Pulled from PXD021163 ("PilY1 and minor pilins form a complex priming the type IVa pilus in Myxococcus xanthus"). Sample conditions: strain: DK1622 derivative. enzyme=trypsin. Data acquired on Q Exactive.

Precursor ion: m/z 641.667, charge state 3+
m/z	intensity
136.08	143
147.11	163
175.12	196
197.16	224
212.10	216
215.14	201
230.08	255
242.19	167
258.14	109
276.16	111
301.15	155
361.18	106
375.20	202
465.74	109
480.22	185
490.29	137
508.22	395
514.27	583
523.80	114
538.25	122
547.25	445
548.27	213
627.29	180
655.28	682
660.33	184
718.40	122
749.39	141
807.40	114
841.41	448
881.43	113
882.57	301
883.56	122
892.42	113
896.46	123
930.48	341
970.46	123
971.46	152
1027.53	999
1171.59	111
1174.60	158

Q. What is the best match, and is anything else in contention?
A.
- KIPDSAHFPPDIDTLEK	0.99

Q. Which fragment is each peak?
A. 1027.53 y9+, 655.28 internal PDSAHF, 514.27 y9++, 841.41 y15++, 508.22 internal PDSAH, 930.48 y8+, 375.20 b7++, 215.14 internal TL, 242.19 b2+, 147.11 y1+, 1174.60 y10+, 749.39 b7+, 490.29 y4+, 896.46 b8+, 538.25 internal PPDID, 718.40 y6+, 276.16 y2+, 258.14 y2-H2O+, 465.74 y8++

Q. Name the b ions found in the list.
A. b2, b7 and b8.

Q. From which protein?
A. 4-vinyl reductase 4VR domain-containing protein (MXAN_6755, Q1CXK1), residues 88 to 104.

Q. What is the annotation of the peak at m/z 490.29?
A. The peak at m/z 490.29 is y4+: the last 4 residues (TLEK), charge 1+.